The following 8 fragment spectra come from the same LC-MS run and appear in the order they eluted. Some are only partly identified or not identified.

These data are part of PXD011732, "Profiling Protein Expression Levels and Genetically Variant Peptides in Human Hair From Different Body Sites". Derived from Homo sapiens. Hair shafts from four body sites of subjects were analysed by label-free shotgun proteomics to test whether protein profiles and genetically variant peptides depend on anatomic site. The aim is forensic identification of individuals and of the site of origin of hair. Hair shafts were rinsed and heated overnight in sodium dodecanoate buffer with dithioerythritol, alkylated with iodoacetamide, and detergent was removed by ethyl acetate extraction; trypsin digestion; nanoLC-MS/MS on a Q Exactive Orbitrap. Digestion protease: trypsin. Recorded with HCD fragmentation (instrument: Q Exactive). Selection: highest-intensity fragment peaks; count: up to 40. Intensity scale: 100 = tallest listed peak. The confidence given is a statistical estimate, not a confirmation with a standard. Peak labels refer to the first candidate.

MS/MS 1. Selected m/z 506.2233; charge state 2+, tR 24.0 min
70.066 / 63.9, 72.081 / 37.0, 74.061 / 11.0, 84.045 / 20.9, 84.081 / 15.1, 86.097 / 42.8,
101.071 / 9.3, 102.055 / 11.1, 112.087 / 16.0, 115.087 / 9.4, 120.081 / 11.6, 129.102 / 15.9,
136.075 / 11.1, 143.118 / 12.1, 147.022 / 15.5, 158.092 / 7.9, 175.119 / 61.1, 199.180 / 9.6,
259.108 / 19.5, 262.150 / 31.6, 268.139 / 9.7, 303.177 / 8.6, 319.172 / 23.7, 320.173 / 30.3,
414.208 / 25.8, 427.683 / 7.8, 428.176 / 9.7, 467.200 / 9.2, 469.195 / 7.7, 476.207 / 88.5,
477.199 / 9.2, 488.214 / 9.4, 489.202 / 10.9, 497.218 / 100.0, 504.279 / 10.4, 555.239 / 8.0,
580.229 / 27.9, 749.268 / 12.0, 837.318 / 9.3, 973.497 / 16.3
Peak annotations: -
Candidate sequences: no peptide assigned

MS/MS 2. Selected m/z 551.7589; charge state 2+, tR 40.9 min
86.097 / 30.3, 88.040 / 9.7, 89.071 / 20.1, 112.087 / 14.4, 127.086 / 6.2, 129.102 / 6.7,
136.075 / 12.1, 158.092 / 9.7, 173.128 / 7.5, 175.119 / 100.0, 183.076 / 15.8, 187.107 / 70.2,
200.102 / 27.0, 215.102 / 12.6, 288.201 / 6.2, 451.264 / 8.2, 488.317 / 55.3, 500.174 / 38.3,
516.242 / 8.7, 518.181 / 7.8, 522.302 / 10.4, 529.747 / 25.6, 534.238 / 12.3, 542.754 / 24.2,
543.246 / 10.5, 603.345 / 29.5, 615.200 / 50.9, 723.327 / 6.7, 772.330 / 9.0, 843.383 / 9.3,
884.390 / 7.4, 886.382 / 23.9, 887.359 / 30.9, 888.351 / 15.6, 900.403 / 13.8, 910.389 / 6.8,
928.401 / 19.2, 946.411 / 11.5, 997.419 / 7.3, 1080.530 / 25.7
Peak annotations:
175.119  y1 +R
488.317  y4 +IVT
603.345  y5 +D
516.242  y8++ +QYD(+21.98)
200.102  b2 +AQ
500.174  b4 +YD(+21.98)
615.200  b5 +D
928.401  b8 +IVT
158.092  y1-NH3
723.327  y6-NH3
886.382  y7-NH3
183.076  b2-NH3
910.389  b8-H2O
900.403  a8
542.754  prec-H2O++
543.246  prec-NH3++
86.097  immonium L/I
88.040  immonium D
112.087  immonium R-NH3
136.075  immonium Y
Candidate sequences:
1. AQYDDIVTR with a sodium ion in place of a proton (+21.982 Da); the site is not settled | 90%

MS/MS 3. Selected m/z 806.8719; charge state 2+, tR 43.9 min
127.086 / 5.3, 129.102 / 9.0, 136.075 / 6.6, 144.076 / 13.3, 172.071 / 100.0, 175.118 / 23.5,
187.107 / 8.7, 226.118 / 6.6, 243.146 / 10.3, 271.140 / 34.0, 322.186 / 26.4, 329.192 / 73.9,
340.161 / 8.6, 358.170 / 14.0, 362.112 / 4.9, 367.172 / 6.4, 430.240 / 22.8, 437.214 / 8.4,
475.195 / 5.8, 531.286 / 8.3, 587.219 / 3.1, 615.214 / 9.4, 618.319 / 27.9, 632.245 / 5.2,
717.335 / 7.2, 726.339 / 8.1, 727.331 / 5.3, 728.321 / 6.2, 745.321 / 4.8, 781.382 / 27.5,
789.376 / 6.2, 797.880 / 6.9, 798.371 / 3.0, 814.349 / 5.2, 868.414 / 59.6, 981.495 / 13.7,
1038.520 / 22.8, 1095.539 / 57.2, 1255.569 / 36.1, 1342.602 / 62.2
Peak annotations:
175.118  y1 +R
329.192  y3 +PG
430.240  y4 +T
531.286  y5 +T
618.319  y6 +S
781.382  y7 +Y
868.414  y8 +S
981.495  y9 +L
1038.520  y10 +G
1095.539  y11 +G
1255.569  y12 +C(+57.02)
1342.602  y13 +S
172.071  b2 +(+57.02)-GG
271.140  b3 +V
358.170  b4 +S
632.245  b7 +C(+57.02)GG
745.321  b8 +L
340.161  b4-H2O
814.349  b9-H2O
144.076  a2
243.146  a3
717.335  a8
187.107  VS internal
362.112  SC(+57.02)GG internal
136.075  immonium Y
Candidate sequences:
1. (+57.02)-GGVSC(+57.02)GGLSYSTTPGR | 70%

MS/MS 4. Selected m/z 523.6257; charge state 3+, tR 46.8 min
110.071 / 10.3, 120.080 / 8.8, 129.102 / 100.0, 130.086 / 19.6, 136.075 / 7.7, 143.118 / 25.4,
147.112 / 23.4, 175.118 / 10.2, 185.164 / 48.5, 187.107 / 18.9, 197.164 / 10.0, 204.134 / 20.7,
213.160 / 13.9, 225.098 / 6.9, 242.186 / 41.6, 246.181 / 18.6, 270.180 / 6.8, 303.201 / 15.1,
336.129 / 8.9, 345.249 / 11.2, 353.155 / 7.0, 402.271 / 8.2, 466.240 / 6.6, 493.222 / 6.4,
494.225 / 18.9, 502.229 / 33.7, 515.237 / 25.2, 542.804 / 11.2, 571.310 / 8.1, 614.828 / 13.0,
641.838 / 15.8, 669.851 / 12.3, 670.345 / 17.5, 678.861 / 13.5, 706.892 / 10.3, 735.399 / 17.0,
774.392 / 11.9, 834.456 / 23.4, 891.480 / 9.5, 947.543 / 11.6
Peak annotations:
147.112  y1 +K
246.181  y2 +V
345.249  y3 +V
834.456  y8
947.543  y9 +I
571.310  y10++ +H(+57.02)
614.828  y11++ +S
678.861  y12++ +Q
735.399  y13++ +L
213.160  b2 +VL
129.102  y1-H2O
130.086  y1-NH3
669.851  y12-H2O++
670.345  y12-NH3++
185.164  a2
110.071  immonium H
Candidate sequences:
1. VLQSH(+57.02)ISDTSVVVK | 70%

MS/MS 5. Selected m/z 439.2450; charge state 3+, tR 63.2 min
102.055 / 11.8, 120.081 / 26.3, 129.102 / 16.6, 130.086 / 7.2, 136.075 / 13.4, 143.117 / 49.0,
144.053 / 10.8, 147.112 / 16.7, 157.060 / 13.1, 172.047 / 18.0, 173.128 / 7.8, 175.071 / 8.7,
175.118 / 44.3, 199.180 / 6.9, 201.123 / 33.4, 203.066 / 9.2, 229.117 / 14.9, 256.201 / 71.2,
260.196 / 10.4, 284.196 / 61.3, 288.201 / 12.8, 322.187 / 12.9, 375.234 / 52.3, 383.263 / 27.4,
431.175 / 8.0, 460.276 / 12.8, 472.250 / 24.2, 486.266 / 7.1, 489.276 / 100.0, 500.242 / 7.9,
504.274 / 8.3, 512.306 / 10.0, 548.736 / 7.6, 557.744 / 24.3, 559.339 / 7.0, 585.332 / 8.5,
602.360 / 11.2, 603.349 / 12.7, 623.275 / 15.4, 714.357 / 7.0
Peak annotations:
175.118  y1 +R
288.201  y2 +I
375.234  y3 +S
489.276  y4 +N
602.360  y5 +I
284.196  b2 +(+57.02)-LL
383.263  b3 +V
512.306  b4 +E
472.250  y4-NH3
585.332  y5-NH3
143.117  a1
256.201  a2
173.128  SI-CO internal
175.071  SD-CO internal
201.123  SI internal
203.066  SD internal
229.117  VE internal
431.175  VESD internal
102.055  immonium E
Candidate sequences:
1. (+57.02)-LLVESDINSIR | 70%

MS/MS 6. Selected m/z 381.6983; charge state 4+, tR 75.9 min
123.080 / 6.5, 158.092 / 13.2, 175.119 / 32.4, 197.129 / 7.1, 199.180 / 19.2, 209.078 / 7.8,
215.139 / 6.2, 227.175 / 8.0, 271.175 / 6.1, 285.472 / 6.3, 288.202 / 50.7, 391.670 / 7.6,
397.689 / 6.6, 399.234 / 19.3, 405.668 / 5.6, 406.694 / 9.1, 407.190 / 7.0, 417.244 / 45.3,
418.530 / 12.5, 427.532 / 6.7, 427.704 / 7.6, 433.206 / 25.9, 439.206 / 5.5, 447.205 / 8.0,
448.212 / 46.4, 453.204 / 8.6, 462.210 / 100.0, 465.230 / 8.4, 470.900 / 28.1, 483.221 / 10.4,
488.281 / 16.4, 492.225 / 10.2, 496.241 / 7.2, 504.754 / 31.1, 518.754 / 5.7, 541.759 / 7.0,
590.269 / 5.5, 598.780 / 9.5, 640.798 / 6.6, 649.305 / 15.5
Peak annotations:
175.119  y1 +R
288.202  y2 +I
417.244  y3 +E
488.281  y4 +A
492.225  y8++
541.759  y9++ +V
598.780  y10++ +N
649.305  y11++ +T
227.175  b2 +LI
158.092  y1-NH3
271.175  y2-NH3
399.234  y3-H2O
483.221  y8-H2O++
590.269  y10-NH3++
199.180  a2
197.129  IT-H2O internal
215.139  IT internal
Candidate sequences:
1. LITNVESQLAEIR plus a calcium ion in place of two protons (+37.947 Da), site not determined | 90%

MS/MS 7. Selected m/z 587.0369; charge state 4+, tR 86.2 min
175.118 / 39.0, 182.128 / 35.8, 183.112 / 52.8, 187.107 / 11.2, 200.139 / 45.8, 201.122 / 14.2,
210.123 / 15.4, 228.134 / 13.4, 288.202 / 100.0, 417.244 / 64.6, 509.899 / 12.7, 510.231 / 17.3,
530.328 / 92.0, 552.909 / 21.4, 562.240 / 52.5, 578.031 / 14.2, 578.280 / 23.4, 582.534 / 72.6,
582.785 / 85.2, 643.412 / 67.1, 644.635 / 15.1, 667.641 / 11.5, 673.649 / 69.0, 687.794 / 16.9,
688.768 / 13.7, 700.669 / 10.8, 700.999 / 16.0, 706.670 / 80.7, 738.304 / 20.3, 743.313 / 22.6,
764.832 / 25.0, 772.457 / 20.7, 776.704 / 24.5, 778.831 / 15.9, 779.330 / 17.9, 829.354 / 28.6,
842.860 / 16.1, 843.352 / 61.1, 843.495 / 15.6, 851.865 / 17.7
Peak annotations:
175.118  y1 +R
288.202  y2 +L
417.244  y3 +E
530.328  y4 +I
643.412  y5 +I
772.457  y6 +E
843.495  y7 +A
228.134  b2 +QV
210.123  b2-H2O
200.139  a2
582.534  prec-H2O++++
582.785  prec-NH3++++
187.107  VS internal
Candidate sequences:
1. QVVSSSEQLQSYQAEIIELR with a calcium ion in place of two protons (+37.947 Da) (unlocalised) | 40%

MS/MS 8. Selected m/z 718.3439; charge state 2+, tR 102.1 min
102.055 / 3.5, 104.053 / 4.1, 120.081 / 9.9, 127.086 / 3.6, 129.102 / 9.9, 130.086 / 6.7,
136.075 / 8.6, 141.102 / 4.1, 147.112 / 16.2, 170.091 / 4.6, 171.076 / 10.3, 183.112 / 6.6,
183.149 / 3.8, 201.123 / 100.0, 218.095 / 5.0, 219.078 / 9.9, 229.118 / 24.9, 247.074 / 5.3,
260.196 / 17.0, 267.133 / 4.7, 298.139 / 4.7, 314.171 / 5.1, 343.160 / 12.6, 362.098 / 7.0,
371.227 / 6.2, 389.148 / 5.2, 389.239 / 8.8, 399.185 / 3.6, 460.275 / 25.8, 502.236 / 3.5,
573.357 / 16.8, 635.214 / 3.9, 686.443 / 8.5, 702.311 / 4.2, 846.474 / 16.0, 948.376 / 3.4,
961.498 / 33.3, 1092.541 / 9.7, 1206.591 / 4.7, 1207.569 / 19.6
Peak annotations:
147.112  y1 +K
260.196  y2 +I
389.239  y3 +E
460.275  y4 +A
573.357  y5 +I
686.443  y6 +I
846.474  y7 +C(+57.02)
961.498  y8 +D
1092.541  y9 +M
1207.569  y10 +N(+0.98)
229.118  b2 +DL
129.102  y1-H2O
130.086  y1-NH3
371.227  y3-H2O
201.123  a2
219.078  N(+0.98)M-CO internal
247.074  N(+0.98)M internal
314.171  IAE internal
362.098  N(+0.98)MD internal
389.148  DC(+57.02)I internal
502.236  DC(+57.02)II internal
102.055  immonium E
104.053  immonium M
Candidate sequences:
1. DLN(+0.98)MDC(+57.02)IIAEIK | 95%
Molecular formula: C60H102N14O22S2
Order not fixed by the main ion series: D1-L2